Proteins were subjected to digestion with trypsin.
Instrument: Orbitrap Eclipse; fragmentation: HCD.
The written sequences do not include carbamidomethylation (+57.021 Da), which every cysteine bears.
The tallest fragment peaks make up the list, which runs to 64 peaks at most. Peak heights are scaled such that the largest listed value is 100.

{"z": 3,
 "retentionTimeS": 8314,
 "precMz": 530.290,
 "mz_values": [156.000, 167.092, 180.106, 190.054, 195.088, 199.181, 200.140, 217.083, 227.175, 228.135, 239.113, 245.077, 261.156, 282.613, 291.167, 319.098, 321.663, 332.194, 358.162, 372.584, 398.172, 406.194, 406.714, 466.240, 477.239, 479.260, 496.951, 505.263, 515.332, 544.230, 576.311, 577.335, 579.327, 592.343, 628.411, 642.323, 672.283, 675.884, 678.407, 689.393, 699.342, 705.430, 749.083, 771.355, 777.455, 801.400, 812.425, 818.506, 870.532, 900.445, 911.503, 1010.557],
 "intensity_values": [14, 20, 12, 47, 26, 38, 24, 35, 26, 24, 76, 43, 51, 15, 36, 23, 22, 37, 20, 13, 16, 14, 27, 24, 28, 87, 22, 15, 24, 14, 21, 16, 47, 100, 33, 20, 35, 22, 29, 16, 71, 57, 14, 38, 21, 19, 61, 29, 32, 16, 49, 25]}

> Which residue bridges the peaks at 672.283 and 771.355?
They sit 99.072 apart, and that matches valine (V) (residue mass 99.068).

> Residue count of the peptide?
Its length is 14 residues.

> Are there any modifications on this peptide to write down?
No, none.

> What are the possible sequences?
#1 DELQDAVLLLFANK: 0.99

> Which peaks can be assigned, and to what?
y2+ 261.156; y3+ 332.194; y4+ 479.260; y5+ 592.343; y6+ 705.430; y7+ 818.506; b2+ 245.077; b3+ 358.162; b6+ 672.283; b7+ 771.355; a2+ 217.083

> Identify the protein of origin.
ADP-ribosylation factor (Arf4, G3GUS2), residues 114 to 127.

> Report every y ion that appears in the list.
y2, y3, y4, y5, y6 and y7.

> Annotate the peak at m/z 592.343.
m/z 592.343 is assigned as y5+, that is, the last 5 residues (LFANK), charge 1+.